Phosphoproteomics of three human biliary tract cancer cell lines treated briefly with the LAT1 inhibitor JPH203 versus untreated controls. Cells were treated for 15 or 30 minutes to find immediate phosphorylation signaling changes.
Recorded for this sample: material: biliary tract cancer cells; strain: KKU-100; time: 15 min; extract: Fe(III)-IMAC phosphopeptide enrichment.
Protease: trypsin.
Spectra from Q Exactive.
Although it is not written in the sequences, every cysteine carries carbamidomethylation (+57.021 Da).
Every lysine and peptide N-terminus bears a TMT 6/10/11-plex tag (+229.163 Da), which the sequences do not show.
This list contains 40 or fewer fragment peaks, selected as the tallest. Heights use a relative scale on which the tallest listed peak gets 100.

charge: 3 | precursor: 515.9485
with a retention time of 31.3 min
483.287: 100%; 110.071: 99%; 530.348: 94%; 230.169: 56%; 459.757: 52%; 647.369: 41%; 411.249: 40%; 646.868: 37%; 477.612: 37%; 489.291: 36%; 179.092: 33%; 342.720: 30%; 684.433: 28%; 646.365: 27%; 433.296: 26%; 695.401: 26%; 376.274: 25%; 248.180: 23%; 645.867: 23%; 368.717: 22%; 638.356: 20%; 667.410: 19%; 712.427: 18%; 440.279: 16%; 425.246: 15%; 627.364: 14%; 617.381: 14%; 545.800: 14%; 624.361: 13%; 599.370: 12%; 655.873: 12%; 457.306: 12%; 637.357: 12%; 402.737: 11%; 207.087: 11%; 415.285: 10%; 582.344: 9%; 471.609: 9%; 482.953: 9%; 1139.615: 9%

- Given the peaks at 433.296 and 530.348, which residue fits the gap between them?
  The gap comes to 97.052. The residue that fits is proline (P), residue mass 97.053.

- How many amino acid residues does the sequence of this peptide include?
  10 amino acid residues.

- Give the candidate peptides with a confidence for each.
  ARPSAHS[Phospho]PGK (0.99)

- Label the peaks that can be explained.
  imm. H at 110.071 | tag ion at 230.169 | y5-H3PO4++ at 368.717 | y1 at 376.274 | y2-H2O at 415.285 | b6++ at 425.246 | y2 at 433.296 | b2-NH3 at 440.279 | b2 at 457.306 | b7-H3PO4++ at 459.757 | precursor-H3PO4+++ at 483.287 | y3 at 530.348 | y4-H3PO4 at 599.370 | b4-NH3 at 624.361 | a5 at 684.433 | b5-NH3 at 695.401 | b5 at 712.427

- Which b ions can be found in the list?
  b2, b5 and b6.